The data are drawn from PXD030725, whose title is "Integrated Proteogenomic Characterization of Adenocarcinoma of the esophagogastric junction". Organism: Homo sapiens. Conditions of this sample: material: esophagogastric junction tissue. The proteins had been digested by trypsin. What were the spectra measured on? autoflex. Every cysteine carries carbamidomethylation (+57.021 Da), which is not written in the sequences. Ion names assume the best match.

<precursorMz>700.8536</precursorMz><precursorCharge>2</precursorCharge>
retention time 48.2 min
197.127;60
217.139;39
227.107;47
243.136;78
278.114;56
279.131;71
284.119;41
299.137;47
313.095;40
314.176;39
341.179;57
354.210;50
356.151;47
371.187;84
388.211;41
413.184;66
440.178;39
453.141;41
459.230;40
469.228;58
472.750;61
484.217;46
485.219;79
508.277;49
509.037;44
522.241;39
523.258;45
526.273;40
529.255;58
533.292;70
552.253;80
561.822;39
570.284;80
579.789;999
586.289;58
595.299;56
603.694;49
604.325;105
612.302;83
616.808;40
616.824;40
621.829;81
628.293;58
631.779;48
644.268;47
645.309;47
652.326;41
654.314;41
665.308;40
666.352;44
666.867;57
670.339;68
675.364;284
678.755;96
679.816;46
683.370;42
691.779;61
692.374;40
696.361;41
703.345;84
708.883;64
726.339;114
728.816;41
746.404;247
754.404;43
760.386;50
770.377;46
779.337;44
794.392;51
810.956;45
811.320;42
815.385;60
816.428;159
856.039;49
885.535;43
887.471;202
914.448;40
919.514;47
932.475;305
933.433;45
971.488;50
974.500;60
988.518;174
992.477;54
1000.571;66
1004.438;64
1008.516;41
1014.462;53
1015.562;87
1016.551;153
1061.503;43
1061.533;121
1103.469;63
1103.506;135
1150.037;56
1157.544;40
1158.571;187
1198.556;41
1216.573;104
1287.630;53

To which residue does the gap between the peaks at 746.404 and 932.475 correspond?
For a gap of 186.071, the match is tryptophan (W), with residue mass 186.079.

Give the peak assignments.
533.292: y5; 604.325: y6; 675.364: y7; 746.404: y8; 932.475: y9; 1061.533: y10; 1158.571: y11; 579.789: y11++; 1287.630: y12; 243.136: b2; 469.228: b4; 726.339: b6; 413.184: internal PEW; 484.217: internal PEWA

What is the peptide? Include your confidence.
LEPEWAAAASEVK
Confidence in the match: confident, 99%
Lower-ranked matches: nothing close

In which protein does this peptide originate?
Protein disulfide-isomerase A6 (PDIA6, Q15084), residues 196 to 208.

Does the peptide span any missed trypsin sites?
None were missed.

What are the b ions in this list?
b2, b4 and b6.

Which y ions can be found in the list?
y5, y6, y7, y8, y9, y10, y11 and y12.